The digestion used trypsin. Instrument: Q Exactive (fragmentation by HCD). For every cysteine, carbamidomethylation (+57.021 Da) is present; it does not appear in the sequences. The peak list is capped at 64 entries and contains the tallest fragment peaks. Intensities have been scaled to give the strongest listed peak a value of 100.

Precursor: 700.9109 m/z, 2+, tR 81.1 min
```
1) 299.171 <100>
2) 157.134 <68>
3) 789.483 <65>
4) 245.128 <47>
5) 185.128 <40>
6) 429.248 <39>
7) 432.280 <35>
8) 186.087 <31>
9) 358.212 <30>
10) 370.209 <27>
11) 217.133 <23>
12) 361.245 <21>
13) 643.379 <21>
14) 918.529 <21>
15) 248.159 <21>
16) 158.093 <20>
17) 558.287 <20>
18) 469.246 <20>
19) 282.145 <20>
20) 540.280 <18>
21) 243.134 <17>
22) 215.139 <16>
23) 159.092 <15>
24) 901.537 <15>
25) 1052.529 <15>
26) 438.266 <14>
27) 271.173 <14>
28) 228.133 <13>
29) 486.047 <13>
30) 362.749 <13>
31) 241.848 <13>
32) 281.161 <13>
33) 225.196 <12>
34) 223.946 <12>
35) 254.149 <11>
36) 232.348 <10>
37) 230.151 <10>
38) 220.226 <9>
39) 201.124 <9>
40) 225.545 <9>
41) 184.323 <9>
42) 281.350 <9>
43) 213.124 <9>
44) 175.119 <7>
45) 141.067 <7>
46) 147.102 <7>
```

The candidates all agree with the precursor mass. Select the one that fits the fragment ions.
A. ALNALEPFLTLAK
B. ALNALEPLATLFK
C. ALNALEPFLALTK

Pick C, ALNALEPFLALTK.

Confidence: near certain, 99%
Interpreted peaks: 248.159 is y2 | 361.245 is y3 | 432.280 is y4 | 789.483 is y7 | 918.529 is y8 | 185.128 is b2 | 299.171 is b3 | 370.209 is b4 | 230.151 is y2-H2O | 281.161 is b3-H2O | 282.145 is b3-NH3 | 157.134 is a2 | 271.173 is a3 | 158.093 is internal NA-CO | 186.087 is internal NA | 215.139 is internal LT | 217.133 is internal PF-CO | 228.133 is internal LN | 243.134 is internal LE | 245.128 is internal PF | 358.212 is internal PFL | 429.248 is internal PFLA | 643.379 is internal PFLALT